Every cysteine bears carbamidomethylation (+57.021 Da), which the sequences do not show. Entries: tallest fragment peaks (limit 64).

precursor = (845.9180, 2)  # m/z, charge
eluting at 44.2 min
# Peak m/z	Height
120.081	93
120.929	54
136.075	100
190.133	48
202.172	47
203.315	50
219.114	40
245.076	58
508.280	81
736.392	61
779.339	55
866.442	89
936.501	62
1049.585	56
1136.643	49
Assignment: EDFYSLTVLDIYGR - 0.90
Modifications: none | Explained intensity: 59% | Cleavages seen: 6 of 13 | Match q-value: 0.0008 | Source protein: Uncharacterized protein (H312_01318, A0A059F2Q4) | Protein's organism: Anncaliia algerae
Fragment ions:
m/z 508.280: y4
m/z 736.392: y6
m/z 936.501: y8
m/z 1049.585: y9
m/z 1136.643: y10
m/z 245.076: b2
m/z 120.081: imm F
m/z 136.075: imm Y

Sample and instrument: Sampled organism(s): Anncaliia algerae. The sample: material: purified polar tubes from germinated spores; extract: total extract: 2.5% SDS with 100 mM DTT. Proteins were proteolysed with trypsin. Instrument used: Q Exactive HF. Fragmentation used: HCD.